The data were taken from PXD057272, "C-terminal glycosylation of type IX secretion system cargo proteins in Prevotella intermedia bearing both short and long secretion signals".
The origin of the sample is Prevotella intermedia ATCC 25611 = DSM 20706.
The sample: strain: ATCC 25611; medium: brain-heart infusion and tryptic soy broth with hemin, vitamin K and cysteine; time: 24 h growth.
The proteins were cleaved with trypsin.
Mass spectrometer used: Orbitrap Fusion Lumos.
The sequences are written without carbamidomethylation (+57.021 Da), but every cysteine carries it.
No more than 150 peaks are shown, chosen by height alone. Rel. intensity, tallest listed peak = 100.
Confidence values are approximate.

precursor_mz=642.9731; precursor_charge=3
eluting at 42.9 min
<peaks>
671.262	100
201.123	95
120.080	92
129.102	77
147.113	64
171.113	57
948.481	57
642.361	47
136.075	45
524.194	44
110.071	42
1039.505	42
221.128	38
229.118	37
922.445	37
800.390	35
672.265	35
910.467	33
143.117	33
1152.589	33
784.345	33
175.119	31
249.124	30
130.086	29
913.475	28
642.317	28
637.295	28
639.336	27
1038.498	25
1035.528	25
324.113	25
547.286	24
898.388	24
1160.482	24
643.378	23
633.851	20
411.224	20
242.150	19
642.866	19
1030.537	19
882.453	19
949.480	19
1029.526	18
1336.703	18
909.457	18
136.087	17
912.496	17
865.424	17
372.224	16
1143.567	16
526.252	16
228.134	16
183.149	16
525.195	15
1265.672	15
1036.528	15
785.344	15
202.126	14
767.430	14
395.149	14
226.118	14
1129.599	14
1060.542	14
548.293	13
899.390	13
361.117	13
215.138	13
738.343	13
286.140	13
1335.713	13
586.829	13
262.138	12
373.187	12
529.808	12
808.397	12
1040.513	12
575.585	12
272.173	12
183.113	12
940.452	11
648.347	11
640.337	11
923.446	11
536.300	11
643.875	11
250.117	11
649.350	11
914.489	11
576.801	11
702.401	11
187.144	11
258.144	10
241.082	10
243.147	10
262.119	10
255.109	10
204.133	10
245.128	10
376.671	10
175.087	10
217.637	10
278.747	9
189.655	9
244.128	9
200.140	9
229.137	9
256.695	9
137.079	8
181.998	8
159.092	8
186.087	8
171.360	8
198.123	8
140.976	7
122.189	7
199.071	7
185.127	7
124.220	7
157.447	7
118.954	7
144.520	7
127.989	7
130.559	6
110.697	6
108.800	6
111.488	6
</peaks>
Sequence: (+26)-HCAEFLNFDKLDTYK 0.85
Mods: an acetaldehyde adduct on the N-terminus
Calculated monoisotopic mass: 1925.8982 Da
Mass error: -0.4 ppm
Matched intensity: 37%
Observed mass: 1925.897 Da
Identified fragments: 671.262 = b5; 120.080 = F immonium; 129.102 = y1-18; 147.113 = y1; 136.075 = Y immonium; 524.194 = b4; 110.071 = H immonium; 672.265 = b5 iso1; 784.345 = b6; 130.086 = y1-17; 637.295 = precursor-17^3; 639.336 = y5; 324.113 = b2; 898.388 = b7; 1160.482 = b9; 411.224 = y3; 1030.537 = y8 iso1; 882.453 = y7; 1029.526 = y8; 136.087 = a1; 865.424 = y7-17; 1143.567 = y9; 526.252 = y4; 525.195 = b4 iso1; 785.344 = b6 iso1; 767.430 = y6; 395.149 = b3; 899.390 = b7 iso1; 361.117 = int CAE; 640.337 = y5 iso1; 137.079 = Y immonium iso1